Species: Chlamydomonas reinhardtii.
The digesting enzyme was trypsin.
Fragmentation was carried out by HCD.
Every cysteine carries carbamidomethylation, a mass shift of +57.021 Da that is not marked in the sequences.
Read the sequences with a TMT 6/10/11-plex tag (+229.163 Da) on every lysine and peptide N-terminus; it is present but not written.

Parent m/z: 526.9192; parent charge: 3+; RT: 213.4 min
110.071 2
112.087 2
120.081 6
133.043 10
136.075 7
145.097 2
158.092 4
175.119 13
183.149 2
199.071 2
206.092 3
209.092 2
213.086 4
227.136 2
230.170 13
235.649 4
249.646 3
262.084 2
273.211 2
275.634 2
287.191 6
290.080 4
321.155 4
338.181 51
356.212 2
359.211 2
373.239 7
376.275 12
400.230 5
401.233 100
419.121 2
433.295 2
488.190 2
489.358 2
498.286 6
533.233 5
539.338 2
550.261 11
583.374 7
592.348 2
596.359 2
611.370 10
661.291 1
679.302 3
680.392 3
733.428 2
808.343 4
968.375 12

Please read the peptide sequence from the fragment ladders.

The neutral mass of the precursor (m/z 526.9192, 3+) is 1577.736 Da.

y ladder, read from the C-terminal end, beginning with water plus a proton (19.018):
y1 175.119: +156.101 = R
y2 338.181: +163.062 = Y
y4 550.261: +212.080 = a gap that could be D + P
y5 679.302: +129.041 = E
y6 808.343: +129.041 = E
y7 968.375: +160.032 = C(+57.02)
Step from the last y ion to MH+: 610.37 = a gap of unknown composition

We read the b series from the N-terminus, starting from a proton (1.007):
b1 287.191: +286.184 = G with the terminal +229.16
b2 401.233: +114.042 = N
b3 498.286: +97.053 = P
b4 611.370: +113.084 = L/I

So far the sequence reads GNPLCEE<gap 212.080>YR, with masses in place of the unread parts. I and L are not distinguished.

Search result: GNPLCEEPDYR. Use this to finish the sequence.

PD weighs 212.080, for the gap of 212.080.
Its calculated mass is 1577.735 Da, and the precursor gives 1577.736.

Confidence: very strong, 99%
Annotated peaks:
112.09 imm. R-NH3
133.04 imm. C(cam)
136.08 imm. Y
158.09 y1-NH3
175.12 y1
213.09 int. PD
230.17 intact tag
262.08 int. CE-CO
275.63 y4++
287.19 b1
290.08 int. CE
321.16 y2-NH3
338.18 y2
373.24 a2
401.23 b2
419.12 int. CEE
498.29 b3
533.23 y4-NH3
550.26 y4
583.37 a4
611.37 b4
661.29 y5-H2O
679.30 y5
808.34 y6
968.38 y7